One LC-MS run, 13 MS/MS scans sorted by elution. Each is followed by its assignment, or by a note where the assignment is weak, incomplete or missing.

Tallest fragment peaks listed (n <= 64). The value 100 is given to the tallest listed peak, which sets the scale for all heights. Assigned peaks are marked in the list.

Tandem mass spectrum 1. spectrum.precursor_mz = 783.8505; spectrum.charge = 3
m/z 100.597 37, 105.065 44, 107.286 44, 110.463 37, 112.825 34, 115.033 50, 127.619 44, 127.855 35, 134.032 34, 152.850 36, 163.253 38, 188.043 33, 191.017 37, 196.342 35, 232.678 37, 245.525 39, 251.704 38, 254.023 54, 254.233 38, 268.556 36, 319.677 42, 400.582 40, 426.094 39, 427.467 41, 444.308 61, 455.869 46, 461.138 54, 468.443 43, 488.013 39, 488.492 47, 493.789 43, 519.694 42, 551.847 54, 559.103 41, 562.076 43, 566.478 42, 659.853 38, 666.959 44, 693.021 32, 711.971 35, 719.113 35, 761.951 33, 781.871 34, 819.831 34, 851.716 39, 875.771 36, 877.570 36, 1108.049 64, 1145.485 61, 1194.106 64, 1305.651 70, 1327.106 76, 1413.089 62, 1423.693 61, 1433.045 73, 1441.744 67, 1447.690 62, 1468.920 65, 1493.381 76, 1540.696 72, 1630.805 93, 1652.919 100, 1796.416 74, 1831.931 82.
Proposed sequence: not identified

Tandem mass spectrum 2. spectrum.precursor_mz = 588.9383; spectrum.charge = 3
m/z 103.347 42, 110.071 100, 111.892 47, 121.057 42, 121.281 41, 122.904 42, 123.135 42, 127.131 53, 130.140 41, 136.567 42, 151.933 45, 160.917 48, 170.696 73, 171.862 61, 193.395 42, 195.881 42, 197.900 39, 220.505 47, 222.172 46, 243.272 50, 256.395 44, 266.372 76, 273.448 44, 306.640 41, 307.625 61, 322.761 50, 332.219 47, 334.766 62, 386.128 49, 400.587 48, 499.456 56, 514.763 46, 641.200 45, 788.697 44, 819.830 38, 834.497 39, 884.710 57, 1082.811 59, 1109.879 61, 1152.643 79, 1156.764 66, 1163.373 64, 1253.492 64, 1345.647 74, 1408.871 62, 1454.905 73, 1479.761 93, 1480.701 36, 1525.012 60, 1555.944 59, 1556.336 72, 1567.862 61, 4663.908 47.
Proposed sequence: unknown

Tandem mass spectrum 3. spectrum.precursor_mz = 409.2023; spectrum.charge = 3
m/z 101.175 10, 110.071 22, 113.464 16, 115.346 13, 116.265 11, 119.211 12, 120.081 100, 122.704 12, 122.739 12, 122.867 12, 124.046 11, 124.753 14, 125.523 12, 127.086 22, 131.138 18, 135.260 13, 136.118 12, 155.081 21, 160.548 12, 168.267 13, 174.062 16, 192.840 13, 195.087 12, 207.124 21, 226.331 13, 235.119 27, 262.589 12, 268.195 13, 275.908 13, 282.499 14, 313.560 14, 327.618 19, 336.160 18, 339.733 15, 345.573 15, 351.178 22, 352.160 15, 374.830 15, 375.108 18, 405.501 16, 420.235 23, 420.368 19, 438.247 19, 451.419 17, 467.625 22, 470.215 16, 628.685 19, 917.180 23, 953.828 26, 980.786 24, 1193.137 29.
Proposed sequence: unidentified

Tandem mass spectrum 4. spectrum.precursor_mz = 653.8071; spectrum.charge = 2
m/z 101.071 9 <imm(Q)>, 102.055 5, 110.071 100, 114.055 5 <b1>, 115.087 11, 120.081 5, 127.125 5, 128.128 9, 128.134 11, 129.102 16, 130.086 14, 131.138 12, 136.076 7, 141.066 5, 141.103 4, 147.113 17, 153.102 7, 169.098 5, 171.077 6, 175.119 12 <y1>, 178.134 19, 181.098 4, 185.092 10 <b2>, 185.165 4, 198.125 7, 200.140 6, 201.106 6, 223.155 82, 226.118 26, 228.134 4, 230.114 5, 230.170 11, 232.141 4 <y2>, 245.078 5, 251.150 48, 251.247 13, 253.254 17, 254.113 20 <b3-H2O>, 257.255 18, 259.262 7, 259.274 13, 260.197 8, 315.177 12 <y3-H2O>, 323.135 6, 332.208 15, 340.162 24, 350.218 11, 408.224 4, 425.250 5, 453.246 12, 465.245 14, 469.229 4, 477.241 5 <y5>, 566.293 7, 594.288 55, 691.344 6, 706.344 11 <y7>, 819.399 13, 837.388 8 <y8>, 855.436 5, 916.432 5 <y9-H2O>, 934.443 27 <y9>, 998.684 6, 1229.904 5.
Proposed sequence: [+42.0106]-AASTPMTQSGTGR [0.90]
PTMs: acetylation on the N-terminus
Elemental formula: C51H87N17O21S
Backbone bonds with an ion: 8 of 12
Source protein: Septin 7 (MGAL_10B012631, A0A8B6EAT0)
Protein positions: 2-14
Organism: Mytilus galloprovincialis

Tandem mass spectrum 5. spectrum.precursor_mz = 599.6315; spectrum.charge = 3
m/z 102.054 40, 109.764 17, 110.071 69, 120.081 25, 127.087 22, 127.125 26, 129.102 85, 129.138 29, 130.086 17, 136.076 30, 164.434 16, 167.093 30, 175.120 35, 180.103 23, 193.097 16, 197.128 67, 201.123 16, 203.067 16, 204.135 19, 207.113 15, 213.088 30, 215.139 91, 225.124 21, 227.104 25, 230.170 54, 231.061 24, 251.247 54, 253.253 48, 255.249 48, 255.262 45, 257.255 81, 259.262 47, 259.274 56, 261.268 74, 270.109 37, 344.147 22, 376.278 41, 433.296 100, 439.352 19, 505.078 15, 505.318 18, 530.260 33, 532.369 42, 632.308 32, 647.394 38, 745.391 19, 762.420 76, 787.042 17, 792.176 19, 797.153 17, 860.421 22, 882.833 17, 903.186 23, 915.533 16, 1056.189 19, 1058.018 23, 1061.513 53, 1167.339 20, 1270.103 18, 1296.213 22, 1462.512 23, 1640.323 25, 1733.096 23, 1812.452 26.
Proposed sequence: unassigned

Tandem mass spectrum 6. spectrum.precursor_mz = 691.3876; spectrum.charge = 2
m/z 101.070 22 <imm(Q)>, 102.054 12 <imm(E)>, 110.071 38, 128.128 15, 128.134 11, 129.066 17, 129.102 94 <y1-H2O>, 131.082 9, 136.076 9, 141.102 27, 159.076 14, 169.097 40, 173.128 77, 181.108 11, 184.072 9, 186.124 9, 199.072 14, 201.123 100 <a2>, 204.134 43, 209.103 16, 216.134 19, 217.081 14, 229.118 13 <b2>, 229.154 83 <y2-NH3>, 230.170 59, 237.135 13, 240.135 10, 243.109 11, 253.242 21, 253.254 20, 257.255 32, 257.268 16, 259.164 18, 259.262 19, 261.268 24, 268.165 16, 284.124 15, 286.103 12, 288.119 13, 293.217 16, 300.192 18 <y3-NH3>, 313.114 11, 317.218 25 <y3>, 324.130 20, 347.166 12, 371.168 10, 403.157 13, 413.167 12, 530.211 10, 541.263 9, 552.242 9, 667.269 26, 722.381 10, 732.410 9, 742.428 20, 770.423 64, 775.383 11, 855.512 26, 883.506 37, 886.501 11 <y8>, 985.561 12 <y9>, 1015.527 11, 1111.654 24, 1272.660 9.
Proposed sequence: VEPAVIEAQQAVK [0.40]; or another sequence or form [0.60]

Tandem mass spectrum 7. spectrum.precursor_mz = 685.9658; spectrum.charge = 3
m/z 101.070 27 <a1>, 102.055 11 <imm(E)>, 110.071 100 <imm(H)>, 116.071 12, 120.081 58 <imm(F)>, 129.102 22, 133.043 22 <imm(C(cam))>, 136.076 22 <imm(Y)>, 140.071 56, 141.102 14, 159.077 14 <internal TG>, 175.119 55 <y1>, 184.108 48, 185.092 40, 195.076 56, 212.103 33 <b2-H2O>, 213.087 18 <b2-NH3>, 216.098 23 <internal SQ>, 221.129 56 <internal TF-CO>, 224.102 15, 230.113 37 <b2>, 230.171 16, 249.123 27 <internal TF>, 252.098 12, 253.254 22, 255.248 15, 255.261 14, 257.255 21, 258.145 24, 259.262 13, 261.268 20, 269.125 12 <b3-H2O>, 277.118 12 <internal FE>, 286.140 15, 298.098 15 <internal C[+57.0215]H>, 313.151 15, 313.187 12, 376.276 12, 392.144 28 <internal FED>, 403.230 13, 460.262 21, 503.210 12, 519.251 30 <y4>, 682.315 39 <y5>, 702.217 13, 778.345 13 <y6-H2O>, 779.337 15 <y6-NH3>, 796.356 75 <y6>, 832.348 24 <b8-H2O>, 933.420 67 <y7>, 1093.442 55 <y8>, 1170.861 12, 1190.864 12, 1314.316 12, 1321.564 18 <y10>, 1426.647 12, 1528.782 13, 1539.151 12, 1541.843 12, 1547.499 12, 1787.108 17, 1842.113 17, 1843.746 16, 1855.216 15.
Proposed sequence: QTGATFEDLC[+57.0215]HNYSQER [0.99]
PTMs: carbamidomethylation on C10
Elemental formula: C85H126N26O32S
Backbone bonds with an ion: 8 of 16

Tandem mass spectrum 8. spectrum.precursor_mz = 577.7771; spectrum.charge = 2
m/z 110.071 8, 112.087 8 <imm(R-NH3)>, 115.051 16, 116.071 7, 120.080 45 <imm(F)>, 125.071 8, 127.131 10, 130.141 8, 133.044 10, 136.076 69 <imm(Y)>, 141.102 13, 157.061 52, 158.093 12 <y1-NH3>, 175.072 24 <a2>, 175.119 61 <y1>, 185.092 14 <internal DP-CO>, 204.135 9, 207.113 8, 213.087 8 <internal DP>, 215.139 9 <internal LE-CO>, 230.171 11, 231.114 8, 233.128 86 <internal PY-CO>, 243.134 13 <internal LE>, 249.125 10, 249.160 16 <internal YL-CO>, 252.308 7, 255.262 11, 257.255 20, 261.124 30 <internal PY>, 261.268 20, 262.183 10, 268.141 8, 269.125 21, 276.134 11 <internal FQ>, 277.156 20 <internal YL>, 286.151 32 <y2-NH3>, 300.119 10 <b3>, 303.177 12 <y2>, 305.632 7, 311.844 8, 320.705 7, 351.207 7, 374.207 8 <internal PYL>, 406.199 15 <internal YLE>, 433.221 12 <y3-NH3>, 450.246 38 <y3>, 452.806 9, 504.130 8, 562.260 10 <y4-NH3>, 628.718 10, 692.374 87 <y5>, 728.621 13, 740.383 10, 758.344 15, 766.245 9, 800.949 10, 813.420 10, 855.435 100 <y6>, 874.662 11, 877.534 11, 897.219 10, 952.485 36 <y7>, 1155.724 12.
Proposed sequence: SDPYLEFQR [0.95]
PTMs: none
Elemental formula: C52H75N13O17
Backbone bonds with an ion: 6 of 8
Source protein: C2 domain-containing protein (MGAL_10B032472, A0A8B6EX76)
Protein positions: 172-180
Organism: Mytilus galloprovincialis

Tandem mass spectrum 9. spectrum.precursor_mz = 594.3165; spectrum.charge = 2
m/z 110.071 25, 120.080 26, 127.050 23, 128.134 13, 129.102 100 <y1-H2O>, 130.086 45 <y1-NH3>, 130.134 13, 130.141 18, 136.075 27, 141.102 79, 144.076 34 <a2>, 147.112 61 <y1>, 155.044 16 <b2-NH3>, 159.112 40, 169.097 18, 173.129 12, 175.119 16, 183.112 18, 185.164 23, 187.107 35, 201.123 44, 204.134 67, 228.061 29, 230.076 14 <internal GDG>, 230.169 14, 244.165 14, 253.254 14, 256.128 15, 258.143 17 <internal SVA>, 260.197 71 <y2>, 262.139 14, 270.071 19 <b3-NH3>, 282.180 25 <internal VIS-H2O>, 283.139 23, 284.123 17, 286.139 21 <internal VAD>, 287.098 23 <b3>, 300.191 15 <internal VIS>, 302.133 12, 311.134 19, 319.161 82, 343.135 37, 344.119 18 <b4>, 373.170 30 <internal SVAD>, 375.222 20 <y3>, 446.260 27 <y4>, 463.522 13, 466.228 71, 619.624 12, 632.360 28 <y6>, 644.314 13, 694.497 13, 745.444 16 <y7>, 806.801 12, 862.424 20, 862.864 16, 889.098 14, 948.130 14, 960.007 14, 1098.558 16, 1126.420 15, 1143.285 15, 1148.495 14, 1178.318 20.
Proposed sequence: NGDGVISVADLK [0.98]
PTMs: none
Elemental formula: C50H86N14O19
Backbone bonds with an ion: 8 of 11
Source protein: EF-hand domain-containing protein (MGAL_10B017415, A0A8B6ELY9)
Protein positions: 80-91
Organism: Mytilus galloprovincialis

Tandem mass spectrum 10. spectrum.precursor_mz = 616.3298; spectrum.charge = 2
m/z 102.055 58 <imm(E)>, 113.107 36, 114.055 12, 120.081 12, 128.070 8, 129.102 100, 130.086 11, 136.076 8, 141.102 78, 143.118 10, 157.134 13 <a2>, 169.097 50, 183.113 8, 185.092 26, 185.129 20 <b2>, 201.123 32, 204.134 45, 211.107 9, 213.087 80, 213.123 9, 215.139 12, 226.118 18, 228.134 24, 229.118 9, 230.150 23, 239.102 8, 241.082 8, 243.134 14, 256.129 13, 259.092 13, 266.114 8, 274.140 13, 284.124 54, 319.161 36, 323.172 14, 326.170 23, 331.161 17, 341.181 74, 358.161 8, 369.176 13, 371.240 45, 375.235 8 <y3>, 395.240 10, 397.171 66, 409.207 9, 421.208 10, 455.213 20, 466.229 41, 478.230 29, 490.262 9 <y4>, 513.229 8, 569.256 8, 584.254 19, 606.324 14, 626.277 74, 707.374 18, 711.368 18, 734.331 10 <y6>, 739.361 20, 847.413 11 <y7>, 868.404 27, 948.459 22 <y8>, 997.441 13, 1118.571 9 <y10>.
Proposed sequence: IAVTLEDDISR [0.90]
PTMs: none
Elemental formula: C52H90N14O20
Backbone bonds with an ion: 7 of 10
Source protein: Uncharacterized protein (MGAL_10B060904, A0A8B6ECQ5)
Protein positions: 490-500
Organism: Mytilus galloprovincialis

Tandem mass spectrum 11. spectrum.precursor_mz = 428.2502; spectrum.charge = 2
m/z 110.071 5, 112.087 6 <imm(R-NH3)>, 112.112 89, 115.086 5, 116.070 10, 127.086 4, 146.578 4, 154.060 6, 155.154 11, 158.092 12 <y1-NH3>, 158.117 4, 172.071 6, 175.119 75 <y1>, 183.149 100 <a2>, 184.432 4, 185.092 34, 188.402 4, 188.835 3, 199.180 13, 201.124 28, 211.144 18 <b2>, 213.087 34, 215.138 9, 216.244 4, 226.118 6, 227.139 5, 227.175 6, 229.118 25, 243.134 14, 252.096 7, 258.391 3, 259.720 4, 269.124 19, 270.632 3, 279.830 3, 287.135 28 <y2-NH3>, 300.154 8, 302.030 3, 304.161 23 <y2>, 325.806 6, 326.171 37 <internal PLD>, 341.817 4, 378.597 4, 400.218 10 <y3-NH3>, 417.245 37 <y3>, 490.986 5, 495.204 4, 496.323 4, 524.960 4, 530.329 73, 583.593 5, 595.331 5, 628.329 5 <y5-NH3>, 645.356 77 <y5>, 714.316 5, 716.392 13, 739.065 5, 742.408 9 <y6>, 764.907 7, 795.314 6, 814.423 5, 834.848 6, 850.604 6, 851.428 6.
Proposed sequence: IPLDLER [0.70]; or IPDLLER [0.10]; or another sequence or form [0.20]
These differ by one swap of neighbours.

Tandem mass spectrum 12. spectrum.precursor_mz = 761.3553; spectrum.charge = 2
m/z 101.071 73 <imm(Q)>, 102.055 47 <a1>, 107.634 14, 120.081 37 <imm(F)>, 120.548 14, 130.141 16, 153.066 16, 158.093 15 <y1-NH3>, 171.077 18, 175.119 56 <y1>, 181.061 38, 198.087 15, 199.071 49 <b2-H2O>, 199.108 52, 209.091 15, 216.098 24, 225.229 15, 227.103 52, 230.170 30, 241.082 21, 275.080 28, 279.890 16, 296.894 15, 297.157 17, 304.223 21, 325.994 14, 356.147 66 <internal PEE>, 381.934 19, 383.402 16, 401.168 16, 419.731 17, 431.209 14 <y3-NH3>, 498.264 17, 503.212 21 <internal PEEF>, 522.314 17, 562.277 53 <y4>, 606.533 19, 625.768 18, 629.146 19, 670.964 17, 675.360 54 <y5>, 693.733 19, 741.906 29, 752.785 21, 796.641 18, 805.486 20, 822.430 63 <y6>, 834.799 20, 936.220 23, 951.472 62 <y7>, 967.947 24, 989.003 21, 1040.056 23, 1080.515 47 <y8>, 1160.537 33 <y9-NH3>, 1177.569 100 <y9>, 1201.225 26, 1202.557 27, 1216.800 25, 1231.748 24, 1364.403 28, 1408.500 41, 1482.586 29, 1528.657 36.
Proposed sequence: ESQPEEFINC[+57.0215]LR [0.99]
PTMs: carbamidomethylation on C10
Elemental formula: C64H100N18O23S
Backbone bonds with an ion: 7 of 11
Source protein: Glycerol-3-phosphate dehydrogenase [NAD(+)] (MGAL_10B089656, A0A8B6H6J5)
Protein positions: 332-343
Organism: Mytilus galloprovincialis

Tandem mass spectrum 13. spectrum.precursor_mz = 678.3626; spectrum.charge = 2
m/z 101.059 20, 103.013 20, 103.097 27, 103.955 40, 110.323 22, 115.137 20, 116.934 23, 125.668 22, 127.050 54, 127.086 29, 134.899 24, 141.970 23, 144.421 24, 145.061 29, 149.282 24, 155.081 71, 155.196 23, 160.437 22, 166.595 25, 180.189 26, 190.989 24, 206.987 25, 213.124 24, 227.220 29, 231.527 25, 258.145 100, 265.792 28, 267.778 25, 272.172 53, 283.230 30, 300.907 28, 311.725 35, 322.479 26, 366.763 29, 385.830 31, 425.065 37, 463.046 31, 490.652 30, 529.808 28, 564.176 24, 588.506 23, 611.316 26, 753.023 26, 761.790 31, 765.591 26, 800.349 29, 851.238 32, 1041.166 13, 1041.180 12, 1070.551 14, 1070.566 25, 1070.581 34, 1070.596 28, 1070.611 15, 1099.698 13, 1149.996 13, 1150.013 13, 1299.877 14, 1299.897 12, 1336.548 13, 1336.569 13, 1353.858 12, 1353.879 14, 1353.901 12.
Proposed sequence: not identified

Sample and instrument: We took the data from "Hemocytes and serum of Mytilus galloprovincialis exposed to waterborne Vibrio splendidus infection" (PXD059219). The specimen is from Mytilus galloprovincialis. Hemolymph pools centrifuged into hemocytes and serum; urea/thiourea/CHAPS lysis, acetone precipitation, TCEP/IAA, trypsin digestion; TMT-10plex labelling (5 control, 5 infected), high-pH reversed-phase fractionation into 8 fractions; nanoLC-MS/MS on LTQ-Orbitrap Elite. Recorded for this sample: run type: fraction series; material: hemocytes; tmt mix: 5 control and 5 Vibrio splendidus infected pools; fraction: high pH fraction 1. Proteolysis was carried out with trypsin. The mass spectrometer was LTQ Orbitrap Elite.